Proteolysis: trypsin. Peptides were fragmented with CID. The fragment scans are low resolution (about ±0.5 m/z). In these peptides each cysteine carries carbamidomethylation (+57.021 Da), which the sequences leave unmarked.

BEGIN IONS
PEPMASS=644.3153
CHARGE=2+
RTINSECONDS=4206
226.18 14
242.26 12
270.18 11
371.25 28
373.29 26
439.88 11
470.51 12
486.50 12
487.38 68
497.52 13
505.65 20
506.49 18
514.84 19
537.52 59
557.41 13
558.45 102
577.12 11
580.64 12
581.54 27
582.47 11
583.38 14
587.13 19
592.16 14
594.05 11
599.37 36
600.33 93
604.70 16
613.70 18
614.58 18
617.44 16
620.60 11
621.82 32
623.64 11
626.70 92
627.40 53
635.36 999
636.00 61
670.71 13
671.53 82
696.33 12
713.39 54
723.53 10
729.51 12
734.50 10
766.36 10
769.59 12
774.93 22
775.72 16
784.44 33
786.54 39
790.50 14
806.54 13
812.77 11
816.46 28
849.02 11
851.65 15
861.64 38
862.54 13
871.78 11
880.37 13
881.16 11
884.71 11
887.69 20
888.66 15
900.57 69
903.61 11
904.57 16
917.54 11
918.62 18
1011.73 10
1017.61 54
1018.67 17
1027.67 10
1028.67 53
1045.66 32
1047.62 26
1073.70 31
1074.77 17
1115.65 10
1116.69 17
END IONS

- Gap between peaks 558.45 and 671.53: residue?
  A residue mass of 113.08, that of leucine or isoleucine (L/I), matches the observed gap of 113.08.

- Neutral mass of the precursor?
  Take the m/z, subtract 1.00728, multiply what remains by 2, and you get 1286.616 Da.

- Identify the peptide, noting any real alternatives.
  QMQNDLANFAK(+8) (99%)

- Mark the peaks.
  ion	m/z
precursor-H2O++	635.36
y5+	558.45
b5-NH3+	600.33
y6+	671.53
y8+	900.57
y4+	487.38
b6-NH3+	713.39
y9+	1028.67
y7+	786.54
b5-H2O+	599.37
b7-NH3+	784.44
b9-NH3+	1045.66
b3-NH3+	371.25
y3+	373.29

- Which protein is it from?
  Carboxylic ester hydrolase (NWMN_2350, A0A0H3KAD5), residues 420 to 430.